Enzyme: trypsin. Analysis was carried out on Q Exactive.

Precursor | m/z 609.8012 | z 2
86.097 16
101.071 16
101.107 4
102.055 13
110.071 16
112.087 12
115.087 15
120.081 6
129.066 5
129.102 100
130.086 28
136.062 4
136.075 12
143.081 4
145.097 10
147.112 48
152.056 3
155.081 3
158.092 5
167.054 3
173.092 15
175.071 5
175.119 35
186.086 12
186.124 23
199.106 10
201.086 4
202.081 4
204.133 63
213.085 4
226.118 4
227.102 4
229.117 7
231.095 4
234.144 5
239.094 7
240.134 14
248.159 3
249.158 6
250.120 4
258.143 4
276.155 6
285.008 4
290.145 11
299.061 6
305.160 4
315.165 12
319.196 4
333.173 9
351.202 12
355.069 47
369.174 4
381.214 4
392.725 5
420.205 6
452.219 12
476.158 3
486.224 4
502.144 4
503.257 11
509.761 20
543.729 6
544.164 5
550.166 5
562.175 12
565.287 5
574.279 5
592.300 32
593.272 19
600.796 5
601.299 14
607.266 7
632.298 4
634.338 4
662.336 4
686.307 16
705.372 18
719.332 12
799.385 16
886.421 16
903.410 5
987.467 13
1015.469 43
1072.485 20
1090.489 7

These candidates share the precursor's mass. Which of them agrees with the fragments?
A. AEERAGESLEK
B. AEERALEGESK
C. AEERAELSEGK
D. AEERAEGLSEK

Candidate C.

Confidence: very strong
Identified fragments: 86.097: immonium L/I | 101.107: immonium K | 102.055: immonium E | 112.087: immonium R-17 | 129.102: y1-18 | 130.086: y1-17 | 147.112: y1 | 173.092: a2 | 186.124: y2-18 | 201.086: b2 | 204.133: y2 | 258.143: y5-18^2 | 315.165: y3-18 | 333.173: y3 | 420.205: y4 | 486.224: b4 | 509.761: y9^2 | 574.279: y10^2 | 600.796: prec-18^2 | 662.336: y6 | 686.307: b6 | 799.385: b7 | 886.421: b8 | 987.467: a9 | 1015.469: b9 | 1072.485: b10